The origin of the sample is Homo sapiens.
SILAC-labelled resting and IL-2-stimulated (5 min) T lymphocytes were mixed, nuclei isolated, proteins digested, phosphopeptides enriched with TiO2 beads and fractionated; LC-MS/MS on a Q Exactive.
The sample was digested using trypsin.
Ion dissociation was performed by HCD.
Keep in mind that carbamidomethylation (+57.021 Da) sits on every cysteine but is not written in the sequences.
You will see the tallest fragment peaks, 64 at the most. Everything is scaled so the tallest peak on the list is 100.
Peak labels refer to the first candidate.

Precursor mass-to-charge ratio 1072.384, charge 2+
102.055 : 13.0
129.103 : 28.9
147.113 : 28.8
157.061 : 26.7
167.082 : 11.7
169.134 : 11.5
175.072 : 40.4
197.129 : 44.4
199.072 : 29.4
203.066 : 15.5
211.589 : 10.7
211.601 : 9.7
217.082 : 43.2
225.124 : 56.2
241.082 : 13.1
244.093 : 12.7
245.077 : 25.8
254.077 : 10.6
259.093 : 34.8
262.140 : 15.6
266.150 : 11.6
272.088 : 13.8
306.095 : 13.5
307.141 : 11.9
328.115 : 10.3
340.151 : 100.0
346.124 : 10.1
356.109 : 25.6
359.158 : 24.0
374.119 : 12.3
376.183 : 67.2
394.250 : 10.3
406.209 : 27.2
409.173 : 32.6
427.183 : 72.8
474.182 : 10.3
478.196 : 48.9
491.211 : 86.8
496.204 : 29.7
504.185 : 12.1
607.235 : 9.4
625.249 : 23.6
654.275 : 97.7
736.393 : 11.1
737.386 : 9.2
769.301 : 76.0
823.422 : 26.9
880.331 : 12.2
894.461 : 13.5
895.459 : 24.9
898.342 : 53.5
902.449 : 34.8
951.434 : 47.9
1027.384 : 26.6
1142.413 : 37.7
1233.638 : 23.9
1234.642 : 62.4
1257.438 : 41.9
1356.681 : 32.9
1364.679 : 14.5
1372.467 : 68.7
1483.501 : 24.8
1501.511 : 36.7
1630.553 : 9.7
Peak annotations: 147.113 (y_1 +K), 262.140 (y_2 +D), 376.183 (y_3 +N), 491.211 (y_4 +D), 654.275 (y_5 +Y), 769.301 (y_6 +D), 898.342 (y_7 +E), 1027.384 (y_8 +E), 1142.413 (y_9 +D), 1257.438 (y_10 +D), 1372.467 (y_11 +D), 1501.511 (y_12 +E), 1630.553 (y_13 +E), 225.124 (b_2 +(pyro)-QI), 340.151 (b_3 +D), 427.183 (b_4 +S), 129.103 (y_1-H2O), 359.158 (y_3-NH3), 474.182 (y_4-NH3), 880.331 (y_7-H2O), 1483.501 (y_12-H2O), 409.173 (b_4-H2O), 496.204 (b_5-H2O), 625.249 (b_6-H2O), 197.129 (a_2), 157.061 (int SS-H2O), 175.072 (int SS), 199.072 (int SE-H2O), 203.066 (int DS), 217.082 (int SE), 241.082 (int EE-H2O), 245.077 (int ED), 259.093 (int EE), 328.115 (int SEE-H2O), 346.124 (int SEE), 356.109 (int EED-H2O), 374.119 (int EED), 102.055 (imm. E)
Candidates: {"(pyro)-QIDSSEEDDDEEDYDNDK": "near certain, 99%"}
PTMs: cyclisation to pyroglutamate on the N-terminus
Chemical formula: C84H118N20O46
Theoretical neutral mass: 2142.7509 Da
Bonds covered: 16 of 17
Order not fixed by the main ion series: Q1-I2